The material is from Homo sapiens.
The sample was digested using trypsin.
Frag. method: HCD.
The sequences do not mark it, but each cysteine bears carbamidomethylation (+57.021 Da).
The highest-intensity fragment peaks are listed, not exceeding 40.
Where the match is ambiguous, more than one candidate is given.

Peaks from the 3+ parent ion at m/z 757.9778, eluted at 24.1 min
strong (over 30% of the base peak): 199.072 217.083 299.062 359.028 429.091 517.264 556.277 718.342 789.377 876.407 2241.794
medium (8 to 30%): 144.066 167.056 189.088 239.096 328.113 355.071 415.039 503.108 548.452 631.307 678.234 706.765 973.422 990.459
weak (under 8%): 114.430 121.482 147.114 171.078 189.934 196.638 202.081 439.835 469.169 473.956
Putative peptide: DTESSSENTTDNNSASNPGSEK isolated at M+1, probability 0.90
Calculated mass: 2269.9054 Da
Backbone bonds with an ion: 8 of 21
From protein: Trinucleotide repeat-containing gene 6B protein (TNRC6B, Q9UPQ9)
Residues: 207-228
Species: Homo sapiens
Precursor neutral mass: 2270.912 Da (M+1 peak)
Residues whose order the peaks leave open: D1-T2, E3-N12, P18-E21
Peaks accounted for:
y1	147.114
a2	189.088
b2-H2O	199.072
b2	217.083
b3-H2O	328.113
y5	517.264
y6	631.307
y7	718.342
y8	789.377
y9	876.407
y10-NH3	973.422
y10	990.459